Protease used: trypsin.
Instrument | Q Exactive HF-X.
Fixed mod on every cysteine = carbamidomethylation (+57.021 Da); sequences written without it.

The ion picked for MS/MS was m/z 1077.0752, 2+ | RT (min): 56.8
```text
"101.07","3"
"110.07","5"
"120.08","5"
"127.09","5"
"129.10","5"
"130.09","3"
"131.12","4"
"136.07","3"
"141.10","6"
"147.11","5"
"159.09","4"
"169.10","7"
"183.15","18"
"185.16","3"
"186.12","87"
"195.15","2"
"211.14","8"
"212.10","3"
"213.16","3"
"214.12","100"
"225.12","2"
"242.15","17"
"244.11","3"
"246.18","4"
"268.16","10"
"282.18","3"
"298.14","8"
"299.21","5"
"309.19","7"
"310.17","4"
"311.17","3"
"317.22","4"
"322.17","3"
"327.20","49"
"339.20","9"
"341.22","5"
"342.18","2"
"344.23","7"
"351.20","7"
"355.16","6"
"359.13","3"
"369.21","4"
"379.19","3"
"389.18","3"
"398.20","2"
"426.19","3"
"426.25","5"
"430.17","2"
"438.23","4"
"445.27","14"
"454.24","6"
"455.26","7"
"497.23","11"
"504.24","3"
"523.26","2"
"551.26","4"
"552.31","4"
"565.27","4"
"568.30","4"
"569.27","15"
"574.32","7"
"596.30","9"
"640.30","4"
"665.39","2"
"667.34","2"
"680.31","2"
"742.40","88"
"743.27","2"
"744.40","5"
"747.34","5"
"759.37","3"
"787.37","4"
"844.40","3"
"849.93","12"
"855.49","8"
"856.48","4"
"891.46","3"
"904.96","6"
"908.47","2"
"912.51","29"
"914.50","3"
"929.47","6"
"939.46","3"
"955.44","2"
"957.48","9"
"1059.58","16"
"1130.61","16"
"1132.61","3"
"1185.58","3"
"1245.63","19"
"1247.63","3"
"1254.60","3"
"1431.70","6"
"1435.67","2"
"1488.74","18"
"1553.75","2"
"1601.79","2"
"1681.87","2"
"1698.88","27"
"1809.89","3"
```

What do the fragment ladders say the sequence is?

The precursor at m/z 1077.0752, charge 2+, has a neutral mass of 2152.136 Da.

y-ion series, C-terminus onward, starting at 19.018 (water plus a proton):
y1 147.11: +128.09 = K
y2 246.18: +99.07 = V
y3 317.22: +71.04 = A
y ion 445.27: +128.05 = possibly Q, or A + G
y ion 574.32: +129.05 = E
y ion 742.40: +168.08 = possibly A + P
y ion 855.49: +113.09 = L/I
y ion 912.51: +57.02 = G
y ion 1059.58: +147.07 = F
y ion 1130.61: +71.03 = A
y ion 1245.63: +115.02 = D
y ion 1488.74: +243.11 = possibly D + K, or G + W
y ion 1698.88: +210.14 = possibly L/I + P
Mass difference, last y ion to MH+: 454.26 = an unassigned stretch

Reading the b ions from the N-terminus, with a proton (1.007) as the start:
b2 214.12: +213.11 = possibly G + R, or N + V
b3 327.20: +113.08 = L/I
b4 455.26: +128.06 = Q
b5 552.31: +97.05 = P
b6 665.39: +113.08 = L/I

So far the sequence reads <213.11>LQPL<243.11>DAFGL<168.08>E<128.05>AVK, with masses in place of the unread parts. Read L as L or I.

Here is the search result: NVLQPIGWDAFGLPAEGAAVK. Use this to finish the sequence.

NV accounts for the 213.11 gap (calc. 213.111).
GW accounts for the 243.11 gap (calc. 243.101).
PA accounts for the 168.08 gap (calc. 168.090).
GA accounts for the 128.05 gap (calc. 128.059).
Calculated mass 2152.132 Da; observed 2152.136 Da.

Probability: 99%
Annotation: 101.07 = imm(Q); 120.08 = imm(F); 129.10 = y1-H2O+; 130.09 = y1-NH3+; 141.10 = internal-PA-CO; 147.11 = y1+; 159.09 = imm(W); 169.10 = internal-PA; 183.15 = internal-PI-CO; 185.16 = internal-VL-CO; 186.12 = a2+; 211.14 = internal-PI; 213.16 = internal-VL; 214.12 = b2+; 242.15 = internal-LQ; 244.11 = internal-GW; 246.18 = y2+; 268.16 = internal-PIG; 282.18 = internal-LPA; 298.14 = internal-PAE; 299.21 = a3+; 309.19 = b3-H2O+; 310.17 = b3-NH3+; 317.22 = y3+; 327.20 = b3+; 339.20 = internal-LQP; 341.22 = internal-VLQ; 355.16 = internal-PAEG; 359.13 = internal-GWD; 426.19 = internal-PAEGA; 430.17 = internal-GWDA; 438.23 = b4-NH3+; 445.27 = y5+; 454.24 = internal-PIGW; 455.26 = b4+; 497.23 = internal-PAEGAA; 552.31 = b5+; 569.27 = internal-PIGWD; 574.32 = y6+; 640.30 = internal-PIGWDA; 665.39 = b6+; 742.40 = y8+; 849.93 = y17++; 855.49 = y9+; 891.46 = b8-NH3+; 904.96 = y18-H2O++; 912.51 = y10+; 1059.58 = y11+; 1130.61 = y12+; 1245.63 = y13+; 1488.74 = y15+; 1698.88 = y17+; 1809.89 = y18-NH3+